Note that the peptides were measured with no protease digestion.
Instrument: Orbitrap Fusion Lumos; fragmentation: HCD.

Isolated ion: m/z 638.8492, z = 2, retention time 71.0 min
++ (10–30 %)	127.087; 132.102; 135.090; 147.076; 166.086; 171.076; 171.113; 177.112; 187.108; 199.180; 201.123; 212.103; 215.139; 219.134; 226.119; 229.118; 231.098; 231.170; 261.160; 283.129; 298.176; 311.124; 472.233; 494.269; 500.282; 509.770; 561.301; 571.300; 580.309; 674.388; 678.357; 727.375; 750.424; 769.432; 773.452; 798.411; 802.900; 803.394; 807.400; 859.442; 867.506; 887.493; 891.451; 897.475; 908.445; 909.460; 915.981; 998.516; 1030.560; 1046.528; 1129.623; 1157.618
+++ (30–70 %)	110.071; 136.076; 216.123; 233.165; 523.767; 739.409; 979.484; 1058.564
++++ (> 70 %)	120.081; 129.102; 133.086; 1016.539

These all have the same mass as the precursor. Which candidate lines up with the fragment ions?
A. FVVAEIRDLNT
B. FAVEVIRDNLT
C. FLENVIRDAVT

C

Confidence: 99%
Assigned peaks:
120.081: immonium F
201.123: y2-H2O
219.134: y2
233.165: a2
261.160: b2
494.269: b8++
561.301: y5
674.388: y6
773.452: y7
887.493: y8
1016.539: y9
1058.564: b9
1129.623: y10